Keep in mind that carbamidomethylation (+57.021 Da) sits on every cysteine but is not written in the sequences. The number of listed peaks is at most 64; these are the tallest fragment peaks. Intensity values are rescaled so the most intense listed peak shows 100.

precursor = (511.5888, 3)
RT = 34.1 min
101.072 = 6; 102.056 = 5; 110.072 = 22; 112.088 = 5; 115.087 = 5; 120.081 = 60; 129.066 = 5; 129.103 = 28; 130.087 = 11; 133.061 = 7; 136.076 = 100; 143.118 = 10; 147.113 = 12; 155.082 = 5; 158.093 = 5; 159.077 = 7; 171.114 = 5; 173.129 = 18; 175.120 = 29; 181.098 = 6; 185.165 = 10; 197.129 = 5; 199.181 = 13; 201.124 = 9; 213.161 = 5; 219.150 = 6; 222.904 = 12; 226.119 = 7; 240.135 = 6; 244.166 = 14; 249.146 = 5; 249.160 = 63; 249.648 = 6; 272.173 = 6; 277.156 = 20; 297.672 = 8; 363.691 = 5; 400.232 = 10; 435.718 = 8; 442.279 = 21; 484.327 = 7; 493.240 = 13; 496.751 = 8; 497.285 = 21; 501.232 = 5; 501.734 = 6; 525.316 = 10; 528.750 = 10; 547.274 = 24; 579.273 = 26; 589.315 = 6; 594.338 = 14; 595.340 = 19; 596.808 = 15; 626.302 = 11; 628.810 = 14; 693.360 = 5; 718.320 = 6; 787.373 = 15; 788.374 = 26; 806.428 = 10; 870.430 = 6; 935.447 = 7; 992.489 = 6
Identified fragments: immonium Y = 136.076; a2 = 249.160; y1 = 175.120; y11++ = 579.273; y11-CH4SO++ = 547.274; immonium H = 110.072; y4 = 442.279; b2 = 277.156; y12-CH4SO++ = 596.808; y12++ = 628.810; y10++ = 528.750; y5-CH4SO = 525.316; y8-CH4SO = 806.428; y10-CH4SO++ = 496.751; y8++ = 435.718; y5 = 589.315; y8 = 870.430; y10-CH4SO = 992.489; immonium E = 102.056; y6++ = 363.691; immonium R-NH3 = 112.088; y1-NH3 = 158.093
Interpretation: YLVTGESGHM(+15.99)PAVR (0.99)
Formula: C66H105N19O21S
Monoisotopic mass: 1531.7453 Da
Precursor error: -0.5 ppm
Explained intensity: 47%
From protein: Mitogen-activated protein kinase-binding protein 1 (MAPKBP1, O60336)
Protein positions: 104-117
Neutral mass: 1531.745 Da
Residues whose order the peaks leave open: Y1-L2, G5-E6, S7-G8, P11-V13

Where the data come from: The sample comes from Homo sapiens. Conditions of this sample: material: bladder tissue; method: LC-MS/MS, Q Exactive HF. For digestion, trypsin was used. The technique used to fragment the peptides was HCD.